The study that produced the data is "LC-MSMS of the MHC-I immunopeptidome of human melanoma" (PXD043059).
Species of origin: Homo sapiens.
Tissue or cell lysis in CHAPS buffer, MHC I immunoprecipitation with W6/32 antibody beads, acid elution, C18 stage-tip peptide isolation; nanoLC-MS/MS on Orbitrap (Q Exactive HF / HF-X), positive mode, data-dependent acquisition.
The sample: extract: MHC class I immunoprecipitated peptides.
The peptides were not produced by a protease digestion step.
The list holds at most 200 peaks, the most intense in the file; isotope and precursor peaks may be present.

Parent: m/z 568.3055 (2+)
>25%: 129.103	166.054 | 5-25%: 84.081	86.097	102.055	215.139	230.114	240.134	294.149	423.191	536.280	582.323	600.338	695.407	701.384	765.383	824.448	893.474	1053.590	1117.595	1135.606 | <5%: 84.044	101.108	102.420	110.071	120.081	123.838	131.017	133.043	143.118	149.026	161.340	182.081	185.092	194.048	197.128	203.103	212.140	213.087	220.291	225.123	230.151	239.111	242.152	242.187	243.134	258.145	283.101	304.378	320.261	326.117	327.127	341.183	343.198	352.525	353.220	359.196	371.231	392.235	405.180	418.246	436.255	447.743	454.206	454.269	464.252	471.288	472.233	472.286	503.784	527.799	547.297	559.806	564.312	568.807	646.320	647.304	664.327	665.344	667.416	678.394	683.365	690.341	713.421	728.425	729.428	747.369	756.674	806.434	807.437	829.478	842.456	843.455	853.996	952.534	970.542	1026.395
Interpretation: ELKTQIEKM(+15.99)
Reliability: firm, 99%
Runners-up: none
PTMs: oxidation on M9
Formula: C48H86N12O17S
Calculated monoisotopic mass: 1134.5955 Da
Backbone bonds with an ion: 8 of 8
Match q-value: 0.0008
Protein match: CAP-Gly domain-containing linker protein 1 (CLIP1, P30622)
Position in protein: 658-666
Organism: Homo sapiens
Precursor neutral mass: 1134.596 Da
Labelled peaks: 84.044: imm(E-H2O), 84.081: imm(K-NH3), 86.097: imm(L/I), 101.108: imm(K), 102.055: a1, 166.054: y1, 215.139: a2, 225.123: b2-H2O, 230.114: int(TQ), 230.151: y2-CH4SO, 240.134: int(EK-H2O), 242.152: int(QI), 242.187: int(LK), 243.134: b2, 258.145: int(EK), 294.149: y2, 343.198: int(TQI), 353.220: b3-H2O, 359.196: y3-CH4SO, 371.231: b3, 405.180: y3-H2O, 423.191: y3, 454.269: b4-H2O, 503.784: y8²⁺, 536.280: y4, 582.323: b5-H2O, 600.338: b5, 646.320: y5-H2O, 647.304: y5-NH3, 664.327: y5, 695.407: b6-H2O, 701.384: y6-CH4SO, 713.421: b6, 747.369: y6-H2O, 765.383: y6, 824.448: b7-H2O, 829.478: y7-CH4SO, 842.456: b7, 843.455: b7+i, 893.474: y7, 952.534: b8-H2O, 970.542: b8, 1135.606: p